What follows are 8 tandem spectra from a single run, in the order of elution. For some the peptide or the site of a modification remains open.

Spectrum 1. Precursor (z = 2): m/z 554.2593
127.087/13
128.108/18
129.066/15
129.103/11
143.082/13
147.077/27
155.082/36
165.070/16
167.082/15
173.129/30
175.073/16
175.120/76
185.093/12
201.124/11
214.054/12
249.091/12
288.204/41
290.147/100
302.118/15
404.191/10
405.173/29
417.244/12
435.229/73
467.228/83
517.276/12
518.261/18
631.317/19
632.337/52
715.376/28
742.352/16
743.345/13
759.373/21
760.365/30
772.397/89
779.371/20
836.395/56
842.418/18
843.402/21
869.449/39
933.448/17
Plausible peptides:
  SSPGM[Oxidation]SQELR (0.99)
Bond coverage: 7 of 9 | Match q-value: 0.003 | Protein: Transcriptional coactivator YAP1 (YAP1, P46937) | Location: 366-375 | Termini: one end was not made by the enzyme
Fragment annotation: 772.397 is y7-CH4SO, 467.228 is y8++, 175.120 is y1, 435.229 is y8-CH4SO++, 836.395 is y7, 632.337 is y5, 288.204 is y2, 869.449 is y8-CH4SO, 715.376 is y6-CH4SO, 147.077 is a2, 779.371 is y6, 933.448 is y8, 175.073 is b2, 302.118 is int. PGM[Oxidation], 417.244 is y3

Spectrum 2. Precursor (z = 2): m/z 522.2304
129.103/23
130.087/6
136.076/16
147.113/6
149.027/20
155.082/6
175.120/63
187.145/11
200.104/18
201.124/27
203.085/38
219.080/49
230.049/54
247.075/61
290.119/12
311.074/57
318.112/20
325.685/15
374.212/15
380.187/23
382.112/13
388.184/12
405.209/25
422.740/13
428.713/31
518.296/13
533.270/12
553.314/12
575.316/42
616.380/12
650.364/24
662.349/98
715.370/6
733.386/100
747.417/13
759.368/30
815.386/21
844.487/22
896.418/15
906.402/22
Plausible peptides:
  M[Oxidation]M[Dioxidation]ASGLTER (0.90)
Bond coverage: 7 of 8 | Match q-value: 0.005 | Protein: ATP-binding cassette sub-family F member 2 (ABCF2, Q9UG63) | Location: 366-374
Fragment annotation: 733.386 is y7, 662.349 is y6, 175.120 is y1, 247.075 is b2-CH4SO, 311.074 is b2, 575.316 is y5, 405.209 is y3, 318.112 is b3-CH4SO, 896.418 is y8, 382.112 is b3, 518.296 is y4, 388.184 is y3-NH3, 715.370 is y7-H2O

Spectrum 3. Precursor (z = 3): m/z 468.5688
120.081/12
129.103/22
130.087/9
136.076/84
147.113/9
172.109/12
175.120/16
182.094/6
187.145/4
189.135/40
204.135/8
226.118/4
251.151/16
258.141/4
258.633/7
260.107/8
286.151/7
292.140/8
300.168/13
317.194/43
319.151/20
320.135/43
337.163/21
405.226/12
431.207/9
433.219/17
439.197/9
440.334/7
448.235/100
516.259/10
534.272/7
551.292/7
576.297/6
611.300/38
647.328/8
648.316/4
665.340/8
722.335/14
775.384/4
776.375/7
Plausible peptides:
  QAHLTNQYMQR[Methyl] (0.90)
Bond coverage: 7 of 10 | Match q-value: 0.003 | Protein: Polyadenylate-binding protein 1 (PABPC1, P11940) | Location: 375-385
Fragment annotation: 448.235 is y3, 136.076 is immonium Y, 320.135 is b3-NH3, 317.194 is y2, 189.135 is y1, 611.300 is y4, 337.163 is b3, 319.151 is b3-H2O, 433.219 is b4-NH3, 251.151 is int. HL, 722.335 is y5-NH3, 300.168 is y2-NH3, 172.109 is a2, 431.207 is y3-NH3, 647.328 is b6-H2O, 665.340 is b6, 260.107 is int. MQ, 534.272 is y8++, 776.375 is b7-NH3, 551.292 is b5, 182.094 is b2-H2O, 775.384 is b7-H2O, 648.316 is b6-NH3

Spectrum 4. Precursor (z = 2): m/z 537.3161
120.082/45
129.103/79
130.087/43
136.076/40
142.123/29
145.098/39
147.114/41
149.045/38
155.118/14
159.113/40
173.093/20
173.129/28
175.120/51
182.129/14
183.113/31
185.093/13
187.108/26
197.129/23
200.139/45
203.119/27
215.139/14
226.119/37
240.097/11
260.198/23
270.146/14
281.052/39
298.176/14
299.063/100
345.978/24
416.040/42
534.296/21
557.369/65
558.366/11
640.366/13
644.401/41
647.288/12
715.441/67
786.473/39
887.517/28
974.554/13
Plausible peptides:
  VSTAASPSLIK (0.99)
Bond coverage: 8 of 10 | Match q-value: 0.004 | Protein: Lamina-associated polypeptide 2, isoform alpha (TMPO, P42166) | Location: 305-315 | Termini: one end was not made by the enzyme
Fragment annotation: 129.103 is y1-H2O, 715.441 is y7, 557.369 is y5, 130.087 is y1-NH3, 147.114 is y1, 644.401 is y6, 159.113 is a2, 786.473 is y8, 887.517 is y9, 187.108 is b2, 260.198 is y2, 270.146 is b3-H2O, 298.176 is int. PSL, 974.554 is y10

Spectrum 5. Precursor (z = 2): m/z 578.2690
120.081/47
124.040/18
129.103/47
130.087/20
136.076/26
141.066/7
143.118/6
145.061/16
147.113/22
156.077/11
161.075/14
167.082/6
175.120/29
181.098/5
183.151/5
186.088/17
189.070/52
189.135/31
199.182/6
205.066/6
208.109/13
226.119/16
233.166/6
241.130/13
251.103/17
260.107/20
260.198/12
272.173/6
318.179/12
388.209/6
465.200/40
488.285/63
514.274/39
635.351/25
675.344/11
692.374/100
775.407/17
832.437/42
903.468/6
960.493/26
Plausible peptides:
  MGAGM[Oxidation]GFGLE[Methyl]R (0.75)
  MGAGM[Oxidation]GFGLER[Methyl] (0.15)
Too few site-determining ions to place the modification firmly.
Protein: Heterogeneous nuclear ribonucleoprotein M (HNRNPM, P52272) | Location: 486-496
Fragment annotation for the leading candidate: 692.374 is y6, 488.285 is y4, 189.070 is b2, 120.081 is immonium F, 832.437 is y8-CH4SO, 175.120 is y1, 960.493 is y10-CH4SO, 635.351 is y5, 260.107 is b3, 775.407 is y7-CH4SO, 186.088 is int. GAG, 161.075 is a2, 318.179 is y2, 675.344 is y6-NH3, 903.468 is y9-CH4SO, 205.066 is int. GM[Oxidation]

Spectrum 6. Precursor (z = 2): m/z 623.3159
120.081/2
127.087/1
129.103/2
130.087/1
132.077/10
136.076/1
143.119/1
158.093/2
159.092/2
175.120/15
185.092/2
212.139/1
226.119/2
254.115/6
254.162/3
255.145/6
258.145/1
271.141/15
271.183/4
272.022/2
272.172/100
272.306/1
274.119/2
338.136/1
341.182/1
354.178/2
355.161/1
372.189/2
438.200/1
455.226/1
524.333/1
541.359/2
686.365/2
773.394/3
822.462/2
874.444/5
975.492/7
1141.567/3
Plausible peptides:
  [Formyl]-NKTTSWLDPR (0.75)
  NK[Formyl]TTSWLDPR (0.15)
Too few site-determining ions to place the modification firmly.
Protein: Transcriptional coactivator YAP1 (YAP1, P46937) | Location: 253-262
Fragment annotation for the leading candidate: 272.172 is y2, 175.120 is y1, 271.141 is b2, 975.492 is y8, 255.145 is y2-NH3, 254.115 is b2-NH3, 874.444 is y7, 254.162 is y2-H2O, 773.394 is y6, 159.092 is immonium W, 372.189 is b3, 686.365 is y5, 354.178 is b3-H2O, 274.119 is int. SW, 158.093 is y1-NH3, 355.161 is b3-NH3, 455.226 is b4-H2O

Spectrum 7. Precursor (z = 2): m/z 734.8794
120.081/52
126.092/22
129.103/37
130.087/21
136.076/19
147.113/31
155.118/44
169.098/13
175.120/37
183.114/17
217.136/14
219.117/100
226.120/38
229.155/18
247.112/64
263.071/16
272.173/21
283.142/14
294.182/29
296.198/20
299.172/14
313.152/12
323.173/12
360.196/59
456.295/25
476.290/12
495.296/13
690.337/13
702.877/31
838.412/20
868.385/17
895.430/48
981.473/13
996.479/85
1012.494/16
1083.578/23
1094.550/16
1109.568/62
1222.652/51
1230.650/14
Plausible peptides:
  M[Oxidation]VIITGPPEAQFK with a sodium ion in place of a proton (+21.982 Da) (unlocalised) (0.90)
Fragment annotation: 219.117 is a2, 996.479 is y9, 247.112 is b2, 1109.568 is y10, 360.196 is b3, 120.081 is immonium F, 1222.652 is y11, 895.430 is y8, 129.103 is y1-H2O, 147.113 is y1, 702.877 is precursor-CH4SO++, 294.182 is y2, 130.087 is y1-NH3, 296.198 is b3-CH4SO, 838.412 is y7, 183.114 is b2-CH4SO

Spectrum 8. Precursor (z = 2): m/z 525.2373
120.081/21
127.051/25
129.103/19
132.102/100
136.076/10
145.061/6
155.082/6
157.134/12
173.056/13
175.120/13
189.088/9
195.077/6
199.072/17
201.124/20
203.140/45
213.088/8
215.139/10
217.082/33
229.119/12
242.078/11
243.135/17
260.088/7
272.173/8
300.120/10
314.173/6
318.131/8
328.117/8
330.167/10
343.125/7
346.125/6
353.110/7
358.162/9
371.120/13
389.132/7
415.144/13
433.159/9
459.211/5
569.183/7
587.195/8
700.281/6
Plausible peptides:
  GDSETDLEAL (0.99)
Bond coverage: 5 of 9 | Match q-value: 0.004 | Protein: Transcriptional coactivator YAP1 (YAP1, P46937) | Location: 59-68 | Termini: one end was not made by the enzyme
Fragment annotation: 132.102 is y1, 203.140 is y2, 173.056 is b2, 371.120 is b4-H2O, 242.078 is b3-H2O, 330.167 is int. TDL, 300.120 is int. SET-H2O, 433.159 is int. DSET, 358.162 is int. DLE, 318.131 is int. SET, 587.195 is b6-H2O, 328.117 is int. ETD-H2O, 260.088 is b3, 389.132 is b4, 346.125 is int. ETD, 700.281 is b7-H2O, 145.061 is a2, 314.173 is y3-H2O, 459.211 is int. ETDL

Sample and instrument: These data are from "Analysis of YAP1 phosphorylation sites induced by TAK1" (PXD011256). This sample is of Homo sapiens origin. The enzyme used for digestion was trypsin. Mass spectrometer: LTQ Orbitrap Elite. Fragmentation method: HCD.